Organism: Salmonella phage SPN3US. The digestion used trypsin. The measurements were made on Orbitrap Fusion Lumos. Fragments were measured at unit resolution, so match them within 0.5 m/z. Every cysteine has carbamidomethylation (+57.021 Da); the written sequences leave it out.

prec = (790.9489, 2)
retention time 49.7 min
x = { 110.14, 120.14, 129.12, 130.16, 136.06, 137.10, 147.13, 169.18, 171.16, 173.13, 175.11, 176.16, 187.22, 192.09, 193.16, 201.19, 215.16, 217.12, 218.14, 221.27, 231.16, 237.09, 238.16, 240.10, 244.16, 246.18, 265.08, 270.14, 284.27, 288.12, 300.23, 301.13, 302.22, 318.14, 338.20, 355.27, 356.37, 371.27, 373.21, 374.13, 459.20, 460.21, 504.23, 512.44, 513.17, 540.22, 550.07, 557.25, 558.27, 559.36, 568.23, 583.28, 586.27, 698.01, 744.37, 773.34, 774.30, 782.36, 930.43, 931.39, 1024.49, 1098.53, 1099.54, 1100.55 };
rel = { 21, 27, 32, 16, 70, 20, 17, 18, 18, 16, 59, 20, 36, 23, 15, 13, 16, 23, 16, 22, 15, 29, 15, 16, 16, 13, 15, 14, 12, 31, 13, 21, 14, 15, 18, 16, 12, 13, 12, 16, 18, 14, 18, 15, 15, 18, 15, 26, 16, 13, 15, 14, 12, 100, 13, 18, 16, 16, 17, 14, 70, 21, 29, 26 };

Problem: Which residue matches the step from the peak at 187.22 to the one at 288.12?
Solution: Observed difference: 100.90. Matching residue: threonine (T). Residue mass: 101.05.

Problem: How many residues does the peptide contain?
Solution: Peptide length = 16 residues.

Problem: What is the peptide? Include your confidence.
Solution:
1. ADTLRPGQGVGLAVAR: 0.99

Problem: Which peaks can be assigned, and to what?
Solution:
m/z 175.11: y1
m/z 187.22: b2
m/z 246.18: y2
m/z 270.14: b3-H2O
m/z 288.12: b3
m/z 373.21: a4
m/z 540.22: b5-NH3
m/z 557.25: b5
m/z 586.27: y6
m/z 698.01: y14²⁺
m/z 1024.49: y11

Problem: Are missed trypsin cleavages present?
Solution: No site was missed.